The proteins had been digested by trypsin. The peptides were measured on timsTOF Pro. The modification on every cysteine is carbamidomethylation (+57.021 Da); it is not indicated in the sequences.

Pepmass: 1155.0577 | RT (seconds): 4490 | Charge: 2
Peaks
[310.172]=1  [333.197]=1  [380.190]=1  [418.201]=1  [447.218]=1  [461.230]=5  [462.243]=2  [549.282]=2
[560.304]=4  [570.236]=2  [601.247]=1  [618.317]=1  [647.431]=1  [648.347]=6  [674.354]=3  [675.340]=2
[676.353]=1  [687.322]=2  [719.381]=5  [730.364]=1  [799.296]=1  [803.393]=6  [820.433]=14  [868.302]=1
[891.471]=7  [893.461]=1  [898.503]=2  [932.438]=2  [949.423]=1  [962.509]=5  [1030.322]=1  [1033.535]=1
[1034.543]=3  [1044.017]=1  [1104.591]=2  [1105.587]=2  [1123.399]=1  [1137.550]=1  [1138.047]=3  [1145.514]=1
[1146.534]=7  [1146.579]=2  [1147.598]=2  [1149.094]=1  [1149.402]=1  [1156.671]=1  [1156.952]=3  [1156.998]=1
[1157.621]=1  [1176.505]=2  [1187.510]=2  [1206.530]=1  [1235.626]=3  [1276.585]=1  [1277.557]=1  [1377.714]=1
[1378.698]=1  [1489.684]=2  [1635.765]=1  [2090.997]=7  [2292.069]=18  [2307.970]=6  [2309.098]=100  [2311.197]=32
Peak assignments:
  2309.098 prec
  820.433 y8
  1146.534 prec-NH3 2+
  891.471 y9
  2090.997 y21
  648.347 y6
  803.393 b7
  719.381 y7
  962.509 y10
  560.304 b5
  674.354 b6
  549.282 y5
  1187.510 b11-H2O
  932.438 b8
  1489.684 b15
  1104.591 y12
  1276.585 b12
  1033.535 y11
  1635.765 y17
Proposed sequence: AFLEVNEEGSEAAAATAVM[Oxidation]AVGR
P(correct): 99%
Modifications: oxidation on M19 | Calculated mass: 2308.1005 Da | Error: +0.1 ppm | Explained intensity: 59% | Precursor neutral mass: 2308.101 Da | Residues the ladder does not order: A1-F2, L3-V5, G9-E11, M19-R23